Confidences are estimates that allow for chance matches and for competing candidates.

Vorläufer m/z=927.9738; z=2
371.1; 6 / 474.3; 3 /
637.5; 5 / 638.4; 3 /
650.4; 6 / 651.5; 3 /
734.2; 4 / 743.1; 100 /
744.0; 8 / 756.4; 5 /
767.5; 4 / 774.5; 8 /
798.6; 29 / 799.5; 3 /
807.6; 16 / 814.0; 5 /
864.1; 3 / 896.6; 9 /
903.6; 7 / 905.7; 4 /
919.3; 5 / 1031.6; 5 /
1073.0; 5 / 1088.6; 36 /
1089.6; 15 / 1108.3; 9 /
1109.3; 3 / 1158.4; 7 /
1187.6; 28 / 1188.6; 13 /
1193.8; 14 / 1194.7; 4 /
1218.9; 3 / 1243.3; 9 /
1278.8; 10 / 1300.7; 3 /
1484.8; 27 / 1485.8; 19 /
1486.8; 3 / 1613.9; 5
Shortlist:
#1 [+57.0215]-ALEPSIVGQEHYEVAR [85%]
PTMs: carbamidomethylation on the N-terminus
Calculated monoisotopic mass: 1853.9272 Da
Precursor mass error: +3.2 ppm
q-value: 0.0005
Source protein: ATP synthase subunit beta (atpD, A6QIU7)
Position in protein: 350-365
Species: Staphylococcus aureus
Precursor neutral mass: 1853.933 Da
Order taken from the database: P4-S5, E13-R16
Fragment assignments: y4 474.3; y5 637.5; y5 M+1 638.4; b6-H2O 650.4; b6-H2O M+1 651.5; y13-H2O(2+) 734.2; y13(2+) 743.1; y6-H2O 756.4; b7 767.5; y6 774.5; y14-H2O(2+) 798.6; y14(2+) 807.6; y15(2+) 864.1; y7 903.6; parent-H2O(2+) 919.3; y8 1031.6; y9 1088.6; y9 M+1 1089.6; y10 1187.6; y10 M+1 1188.6; y11 1300.7; y13 1484.8; y13 M+1 1485.8; y14 1613.9

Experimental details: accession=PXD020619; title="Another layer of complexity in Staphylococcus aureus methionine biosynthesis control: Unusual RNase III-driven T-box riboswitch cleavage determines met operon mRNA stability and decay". Organism: Staphylococcus aureus subsp. aureus str. Newman. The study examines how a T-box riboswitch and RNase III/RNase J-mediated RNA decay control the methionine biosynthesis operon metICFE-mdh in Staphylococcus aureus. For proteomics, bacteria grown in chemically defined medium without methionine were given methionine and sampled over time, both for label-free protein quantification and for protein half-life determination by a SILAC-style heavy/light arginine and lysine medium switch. Conditions of this sample: strain: Newman; material: cells; medium: chemically defined medium without methionine; treatment: methionine addition after methionine deprivation; dose: 10 mM methionine; time: 60 min after methionine addition; method: Orbitrap Elite, label-free. The proteins had been digested by trypsin. Fragmented using CID. Fragment m/z values are accurate only to about 0.5.